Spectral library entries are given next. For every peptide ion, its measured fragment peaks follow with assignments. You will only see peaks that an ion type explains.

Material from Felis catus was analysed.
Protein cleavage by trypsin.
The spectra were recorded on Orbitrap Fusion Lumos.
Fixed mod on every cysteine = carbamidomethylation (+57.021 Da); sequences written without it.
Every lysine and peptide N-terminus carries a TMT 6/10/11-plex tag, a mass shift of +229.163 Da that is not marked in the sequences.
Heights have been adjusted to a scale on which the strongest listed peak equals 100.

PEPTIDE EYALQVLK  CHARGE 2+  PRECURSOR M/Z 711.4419
* 834.455 100.0 (b5)
* 230.170 93.9 (cleaved tag)
* 376.275 88.2 (y1)
* 593.313 87.0 (b3)
* 359.213 79.7 (b1)
* 933.523 76.7 (b6)
* 489.360 68.6 (y2)
* 706.397 65.7 (b4)
* 522.276 54.2 (b2)
* 1063.668 50.2 (y7)
* 588.427 48.7 (y3)
* 716.486 44.2 (y4)
* 829.569 41.7 (y5)
* 1046.607 39.0 (b7)
* 900.606 34.2 (y6)
* 331.218 29.5 (a1)
* 702.929 21.5 (p-NH3++)
* 494.281 16.6 (a2)
* 565.318 15.3 (a3)
* 806.459 14.4 (a5)
* 678.402 12.8 (a4)
* 702.434 12.8 (p-H2O++)
* 699.459 12.6 (y4-NH3)
* 136.075 10.6 (Y immonium)
* 242.150 9.6 (int(LQ))
Reliability: very strong

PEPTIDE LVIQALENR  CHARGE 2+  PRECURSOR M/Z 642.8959
* 230.170 100.0 (cleaved tag)
* 942.534 75.5 (y8)
* 754.502 62.0 (b5)
* 289.162 58.9 (y2)
* 442.322 58.8 (b2)
* 683.465 47.3 (b4)
* 343.254 45.8 (b1)
* 843.466 36.8 (y7)
* 315.259 33.3 (a1)
* 867.583 32.9 (b6)
* 996.626 30.0 (b7)
* 175.118 28.8 (y1)
* 555.407 27.8 (b3)
* 730.381 18.9 (y6)
* 602.325 17.0 (y5)
* 272.136 16.8 (y2-NH3)
* 634.382 15.6 (p-NH3++)
Reliability: very strong